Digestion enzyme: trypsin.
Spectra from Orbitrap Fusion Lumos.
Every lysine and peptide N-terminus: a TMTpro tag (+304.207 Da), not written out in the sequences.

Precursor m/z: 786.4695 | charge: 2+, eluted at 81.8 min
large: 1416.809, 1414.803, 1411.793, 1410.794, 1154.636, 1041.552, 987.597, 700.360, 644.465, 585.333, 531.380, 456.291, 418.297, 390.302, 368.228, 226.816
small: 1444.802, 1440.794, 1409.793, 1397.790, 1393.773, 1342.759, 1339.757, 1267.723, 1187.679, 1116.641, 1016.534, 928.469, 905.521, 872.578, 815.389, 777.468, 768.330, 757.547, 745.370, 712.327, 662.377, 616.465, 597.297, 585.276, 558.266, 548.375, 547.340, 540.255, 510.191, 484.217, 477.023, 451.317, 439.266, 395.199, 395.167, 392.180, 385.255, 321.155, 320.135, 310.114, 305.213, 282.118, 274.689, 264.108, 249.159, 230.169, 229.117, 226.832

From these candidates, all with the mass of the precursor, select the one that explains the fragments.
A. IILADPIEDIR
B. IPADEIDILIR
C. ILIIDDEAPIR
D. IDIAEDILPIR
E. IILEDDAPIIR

C
Series b and y, matched ions: 6 for A, 2 for B, 16 for C, 4 for D and 6 for E.

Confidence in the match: 0.99
Matched peaks: 229.117: internal ID, 305.213: tag ion, 368.228: y3-NH3+, 385.255: y3+, 390.302: a1+, 418.297: b1+, 439.266: y4-NH3+, 456.291: y4+, 531.380: b2+, 585.333: y5+, 616.465: a3+, 644.465: b3+, 700.360: y6+, 757.547: b4+, 777.468: parent-H2O++, 815.389: y7+, 872.578: b5+, 928.469: y8+, 987.597: b6+, 1041.552: y9+, 1116.641: b7+, 1154.636: y10+, 1187.679: b8+